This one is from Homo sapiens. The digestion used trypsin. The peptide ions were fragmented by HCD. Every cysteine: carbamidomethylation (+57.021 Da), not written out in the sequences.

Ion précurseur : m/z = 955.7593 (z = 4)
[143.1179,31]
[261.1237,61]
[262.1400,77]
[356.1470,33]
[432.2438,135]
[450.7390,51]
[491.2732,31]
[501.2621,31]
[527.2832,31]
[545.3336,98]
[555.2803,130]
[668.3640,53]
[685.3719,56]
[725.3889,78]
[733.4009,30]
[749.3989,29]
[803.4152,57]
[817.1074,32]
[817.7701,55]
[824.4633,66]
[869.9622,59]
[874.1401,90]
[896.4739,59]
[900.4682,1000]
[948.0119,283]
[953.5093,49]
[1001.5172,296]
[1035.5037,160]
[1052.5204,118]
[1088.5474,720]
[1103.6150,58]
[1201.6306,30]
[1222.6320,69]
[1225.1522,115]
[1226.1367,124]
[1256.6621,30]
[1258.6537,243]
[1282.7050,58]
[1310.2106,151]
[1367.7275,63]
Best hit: AGPHKEIYPYVIQELRPTLNELGISTPEELGLDK
P(correct): 90%
Alternatives: none close
Formula: C173H275N43O54
Theoretical neutral mass: 3819.0095 Da
Error: -0.4 ppm
Bond coverage: 16 of 33
Protein match: Cytochrome c oxidase subunit 5A, mitochondrial (COX5A, P20674)
Location: 116-149
Fragment matches:
[143.1179,31] "?"
[261.1237,61] "internal YP"
[262.1400,77] "y2"
[356.1470,33] "internal PEE"
[432.2438,135] "y4"
[450.7390,51] "y8 2+"
[491.2732,31] "b5"
[501.2621,31] "y9 2+"
[527.2832,31] "?"
[545.3336,98] "y5"
[555.2803,130] "internal PTLNE"
[668.3640,53] "internal PTLNEL"
[685.3719,56] "?"
[725.3889,78] "?"
[733.4009,30] "b7"
[749.3989,29] "?"
[803.4152,57] "y7"
[817.1074,32] "b21 3+"
[817.7701,55] "?"
[824.4633,66] "?"
[869.9622,59] "b15 2+"
[874.1401,90] "?"
[896.4739,59] "b8"
[900.4682,1000] "y8"
[948.0119,283] "b16 2+"
[953.5093,49] "?"
[1001.5172,296] "y9"
[1035.5037,160] "?"
[1052.5204,118] "?"
[1088.5474,720] "y10"
[1103.6150,58] "b19 2+"
[1201.6306,30] "y11"
[1222.6320,69] "?"
[1225.1522,115] "b21 2+"
[1226.1367,124] "?"
[1256.6621,30] "?"
[1258.6537,243] "y12"
[1282.7050,58] "?"
[1310.2106,151] "b23 2+"
[1367.7275,63] "?"